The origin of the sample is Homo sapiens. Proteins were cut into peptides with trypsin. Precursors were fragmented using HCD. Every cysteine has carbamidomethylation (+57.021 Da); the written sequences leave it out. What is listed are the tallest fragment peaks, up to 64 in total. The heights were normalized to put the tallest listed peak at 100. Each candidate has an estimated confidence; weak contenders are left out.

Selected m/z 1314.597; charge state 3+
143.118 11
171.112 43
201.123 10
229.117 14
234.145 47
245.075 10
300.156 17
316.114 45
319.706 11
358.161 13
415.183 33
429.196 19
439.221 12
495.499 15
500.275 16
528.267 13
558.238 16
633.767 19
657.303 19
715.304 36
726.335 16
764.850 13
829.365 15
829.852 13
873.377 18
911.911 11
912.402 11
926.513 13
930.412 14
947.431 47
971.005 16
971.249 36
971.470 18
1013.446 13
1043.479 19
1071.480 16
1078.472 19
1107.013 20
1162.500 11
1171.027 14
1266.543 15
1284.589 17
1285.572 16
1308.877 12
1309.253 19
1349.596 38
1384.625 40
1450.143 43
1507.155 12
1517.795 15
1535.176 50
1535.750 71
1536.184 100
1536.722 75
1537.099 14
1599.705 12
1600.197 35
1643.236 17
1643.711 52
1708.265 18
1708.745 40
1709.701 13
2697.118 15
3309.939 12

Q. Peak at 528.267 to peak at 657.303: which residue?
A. The gap is 129.036, which matches glutamate (E), residue mass 129.043.

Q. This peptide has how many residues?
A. Residue count: 35.

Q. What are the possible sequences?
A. VAEDLESEGLMAEEVQAVQQQEVYGMMPRDETDSK (confident)

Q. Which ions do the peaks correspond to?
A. 234.15 [y2+], 947.43 [y8+], 1078.47 [y9+], 1266.54 [y11+], 633.77 [y11++], 715.30 [y12++], 764.85 [y13++], 829.37 [y14++], 1284.59 [y22++], 1384.63 [y24++], 1450.14 [y25++], 1535.18 [y27++], 1599.71 [y28++], 1643.24 [y29++], 171.11 [b2+], 300.16 [b3+], 415.18 [b4+], 528.27 [b5+], 657.30 [b6+], 873.38 [b8+], 930.41 [b9+], 1043.48 [b10+], 726.34 [b7-H2O+], 912.40 [b9-H2O+], 143.12 [a2+], 316.11 [internal-AED], 358.16 [internal-EDL], 429.20 [internal-AEDL], 1600.20 [y28++ isotope]